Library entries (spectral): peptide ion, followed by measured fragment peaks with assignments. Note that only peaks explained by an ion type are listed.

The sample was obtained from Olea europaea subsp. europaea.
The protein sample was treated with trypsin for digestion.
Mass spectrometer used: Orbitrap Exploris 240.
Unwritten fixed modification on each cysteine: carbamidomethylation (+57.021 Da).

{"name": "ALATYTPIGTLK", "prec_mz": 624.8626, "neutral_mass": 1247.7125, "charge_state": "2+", "peak_list": [[129.102, 18, "y(1)-H2O"], [136.076, 32, "imm. Y"], [145.098, 6, "AT-CO internal"], [147.113, 15, "y(1)"], [157.133, 100, "a(2)"], [171.114, 4, "IG internal"], [173.092, 13, "AT internal"], [185.128, 79, "b(2)"], [237.126, 10, "TY-CO internal"], [256.165, 16, "b(3)"], [260.196, 12, "y(2)"], [265.118, 9, "TY internal"], [268.167, 5, "PIG internal"], [314.703, 5, "y(6)²⁺"], [339.205, 8, "b(4)-H2O"], [357.208, 5, "b(4)"], [369.215, 6, "TPIG internal"], [418.265, 17, "y(4)"], [523.799, 5, "y(10)-H2O²⁺"], [610.385, 7, "y(6)-H2O"], [628.403, 76, "y(6)"], [711.442, 8, "y(7)-H2O"], [729.450, 39, "y(7)"], [892.518, 25, "y(8)"], [975.549, 6, "y(9)-H2O"], [993.562, 31, "y(9)"], [1046.591, 14, "y(10)-H2O"], [1064.605, 28, "y(10)"]]}
Est. probability: 99%